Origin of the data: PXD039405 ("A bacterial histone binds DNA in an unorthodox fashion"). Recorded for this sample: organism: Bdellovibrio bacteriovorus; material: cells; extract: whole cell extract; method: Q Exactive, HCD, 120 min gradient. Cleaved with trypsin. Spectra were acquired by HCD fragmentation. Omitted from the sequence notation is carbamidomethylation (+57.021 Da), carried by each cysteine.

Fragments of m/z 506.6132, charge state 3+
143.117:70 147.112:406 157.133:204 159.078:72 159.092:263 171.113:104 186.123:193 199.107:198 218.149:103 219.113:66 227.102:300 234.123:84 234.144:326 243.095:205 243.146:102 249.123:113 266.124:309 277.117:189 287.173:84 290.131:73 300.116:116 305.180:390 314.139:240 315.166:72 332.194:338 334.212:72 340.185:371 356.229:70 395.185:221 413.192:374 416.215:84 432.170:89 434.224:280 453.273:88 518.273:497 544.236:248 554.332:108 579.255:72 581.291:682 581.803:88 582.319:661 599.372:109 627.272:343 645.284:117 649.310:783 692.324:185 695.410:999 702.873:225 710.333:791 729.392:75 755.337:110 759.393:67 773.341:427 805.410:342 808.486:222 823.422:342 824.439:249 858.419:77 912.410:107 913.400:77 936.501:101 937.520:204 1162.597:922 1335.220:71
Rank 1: LGGKPELLEFEASK, 0.99
Modified residues: none
Monoisotopic mass: 1516.8137 Da
Error: +2.7 ppm
Matched intensity: 58%
Taxon: Bdellovibrio bacteriovorus
Observed mass: 1516.818 Da
Residues whose order the peaks leave open: G3-K4, P5-E6
Peak assignments:
mz,ion
147.112,y(1) +K
234.144,y(2) +S
305.180,y(3) +A
434.224,y(4) +E
581.291,y(5) +F
710.333,y(6) +E
823.422,y(7) +L
936.501,y(8) +L
1162.597,y(10) +PE
581.803,y(10)(2+)
702.873,y(13)(2+) +GGK
171.113,b(2) +LG
356.229,b(4) +GK
582.319,b(6) +PE
695.410,b(7) +L
808.486,b(8) +L
287.173,y(3)-18
416.215,y(4)-18
692.324,y(6)-18
805.410,y(7)-18
143.117,a(2)
554.332,a(6)
159.078,int(AS)
186.123,int(GK)
199.107,int(PE-28)
227.102,int(PE)
243.146,int(GGK)
249.123,int(EF-28)
277.117,int(EF)
340.185,int(PEL)
453.273,int(PELL)